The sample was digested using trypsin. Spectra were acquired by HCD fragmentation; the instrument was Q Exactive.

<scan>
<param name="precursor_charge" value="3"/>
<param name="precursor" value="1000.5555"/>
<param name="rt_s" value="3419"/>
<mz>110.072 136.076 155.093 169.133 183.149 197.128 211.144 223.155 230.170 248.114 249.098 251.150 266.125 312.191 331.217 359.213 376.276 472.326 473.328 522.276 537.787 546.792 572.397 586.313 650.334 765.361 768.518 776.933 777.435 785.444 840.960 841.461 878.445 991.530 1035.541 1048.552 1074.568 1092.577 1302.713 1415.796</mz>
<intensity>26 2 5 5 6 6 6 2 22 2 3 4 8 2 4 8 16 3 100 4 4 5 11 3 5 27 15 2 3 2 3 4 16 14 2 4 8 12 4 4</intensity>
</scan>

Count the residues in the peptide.
Peptide length = 22 residues.

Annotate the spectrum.
110.072	Imm-H
136.076	Imm-Y
169.133	internal PV-28
183.149	internal PL-28
197.128	internal PV
211.144	internal PL
223.155	internal LH-28
230.170	cleaved tag
251.150	internal LH
266.125	internal HQ
312.191	internal LTP
331.217	a1
359.213	b1
376.276	y1
473.328	y2
522.276	b2
572.397	y3
650.334	b3
765.361	b4
768.518	y5
776.933	b11^2
777.435	b11^2 M+1
840.960	b12^2
841.461	b12^2 M+1
878.445	b5
991.530	b6
1074.568	b7-18
1092.577	b7
1302.713	b9
1415.796	b10

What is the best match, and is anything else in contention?
(+229.16)-EYQDLLTPLLHQTTEGYPVVPK(+229.16), 99%

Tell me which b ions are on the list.
b1, b2, b3, b4, b5, b6, b7, b9, b10, b11 and b12.